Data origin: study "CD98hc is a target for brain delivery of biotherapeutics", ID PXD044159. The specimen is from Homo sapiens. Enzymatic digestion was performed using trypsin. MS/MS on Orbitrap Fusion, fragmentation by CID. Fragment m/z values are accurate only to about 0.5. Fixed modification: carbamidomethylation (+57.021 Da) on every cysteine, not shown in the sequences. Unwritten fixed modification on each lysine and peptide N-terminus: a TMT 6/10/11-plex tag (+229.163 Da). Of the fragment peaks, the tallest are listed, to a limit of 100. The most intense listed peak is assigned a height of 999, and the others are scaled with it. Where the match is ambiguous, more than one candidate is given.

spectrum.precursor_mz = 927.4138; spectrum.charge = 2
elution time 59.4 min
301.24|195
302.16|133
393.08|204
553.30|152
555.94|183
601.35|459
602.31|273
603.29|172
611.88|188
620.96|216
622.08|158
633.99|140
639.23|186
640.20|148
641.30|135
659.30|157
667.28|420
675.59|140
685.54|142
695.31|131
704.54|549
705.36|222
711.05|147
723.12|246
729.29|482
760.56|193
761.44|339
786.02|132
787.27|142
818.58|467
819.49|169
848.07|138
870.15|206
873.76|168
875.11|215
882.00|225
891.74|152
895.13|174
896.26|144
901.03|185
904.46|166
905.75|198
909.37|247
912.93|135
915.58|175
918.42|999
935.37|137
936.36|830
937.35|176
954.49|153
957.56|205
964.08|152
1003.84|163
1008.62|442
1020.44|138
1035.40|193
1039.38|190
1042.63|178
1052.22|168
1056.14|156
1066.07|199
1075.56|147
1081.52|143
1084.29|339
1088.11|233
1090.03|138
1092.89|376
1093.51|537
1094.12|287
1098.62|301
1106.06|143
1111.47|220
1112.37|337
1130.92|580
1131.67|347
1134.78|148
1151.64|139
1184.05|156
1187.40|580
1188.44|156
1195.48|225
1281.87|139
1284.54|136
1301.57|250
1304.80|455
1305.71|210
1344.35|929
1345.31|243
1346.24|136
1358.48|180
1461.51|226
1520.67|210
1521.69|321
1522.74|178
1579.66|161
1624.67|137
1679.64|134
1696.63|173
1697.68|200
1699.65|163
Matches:
1. YCNPGDVCYYASR, 99%
PTMs: only the fixed ones
Elemental formula: C77[13C]4H117N20[15N]O25S2
Monoisotopic mass: 1852.8075 Da
Precursor mass error: +3.0 ppm
Backbone bonds with an ion: 9 of 12
Organism: Homo sapiens
Observed mass: 1852.813 Da
Stretches of unproven order: P4-D6, A11-S12
Annotation: b1 at 393.08, b2 at 553.30, a3 at 639.23, y5 at 659.30, b3 at 667.28, b6 at 936.36, b6 13C at 937.35, b7 at 1035.40, y10 at 1187.40, y10 13C at 1188.44, b8 at 1195.48, y11-NH3 at 1284.54, y11 at 1301.57, b9 at 1358.48, y12 at 1461.51, b10 at 1521.69, b10 13C at 1522.74, b12 at 1679.64